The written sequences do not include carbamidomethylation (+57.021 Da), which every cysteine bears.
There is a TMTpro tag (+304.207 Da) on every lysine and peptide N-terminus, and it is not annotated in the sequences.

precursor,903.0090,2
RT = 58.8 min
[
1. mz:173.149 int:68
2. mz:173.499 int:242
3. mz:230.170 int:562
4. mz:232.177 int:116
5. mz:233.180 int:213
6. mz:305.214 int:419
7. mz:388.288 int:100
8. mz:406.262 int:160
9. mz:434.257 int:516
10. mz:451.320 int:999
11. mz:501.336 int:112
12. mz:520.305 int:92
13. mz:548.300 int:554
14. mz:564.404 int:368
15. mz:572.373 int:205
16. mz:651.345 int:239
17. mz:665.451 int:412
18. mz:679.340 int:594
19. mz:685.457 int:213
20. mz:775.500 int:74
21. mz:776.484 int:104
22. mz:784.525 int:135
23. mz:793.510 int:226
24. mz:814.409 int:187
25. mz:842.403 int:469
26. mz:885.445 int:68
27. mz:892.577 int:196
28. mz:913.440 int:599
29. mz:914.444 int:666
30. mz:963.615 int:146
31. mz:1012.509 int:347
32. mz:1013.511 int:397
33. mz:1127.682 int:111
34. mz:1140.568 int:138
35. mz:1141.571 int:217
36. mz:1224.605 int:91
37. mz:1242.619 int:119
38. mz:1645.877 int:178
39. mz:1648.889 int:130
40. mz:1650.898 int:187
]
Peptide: ENMYAVQTLK (confident)
Modifications: only the fixed ones; Formula: C68[13C]14H135N15[15N]4O23S; Calculated mass: 1804.0050 Da; Error: -0.9 ppm; Matched intensity: 73%; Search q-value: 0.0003; Precursor neutral mass: 1804.003 Da
What each peak is: 305.214 -> whole tag | 406.262 -> a1 | 434.257 -> b1 | 451.320 -> y1 | 520.305 -> a2 | 548.300 -> b2 | 564.404 -> y2 | 651.345 -> a3 | 665.451 -> y3 | 679.340 -> b3 | 775.500 -> y4-H2O | 776.484 -> y4-NH3 | 793.510 -> y4 | 814.409 -> a4 | 842.403 -> b4 | 885.445 -> a5 | 892.577 -> y5 | 913.440 -> b5 | 914.444 -> b5 M+1 | 963.615 -> y6 | 1012.509 -> b6 | 1013.511 -> b6 M+1 | 1140.568 -> b7

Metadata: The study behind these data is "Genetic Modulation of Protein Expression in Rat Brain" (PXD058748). The sample originates from Rattus norvegicus. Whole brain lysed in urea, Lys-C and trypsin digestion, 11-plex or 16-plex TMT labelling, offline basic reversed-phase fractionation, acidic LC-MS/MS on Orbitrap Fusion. Recorded for this sample: material: whole brain. Proteolytic enzyme: trypsin. Tandem mass spectra were obtained on Orbitrap Fusion by means of HCD fragmentation.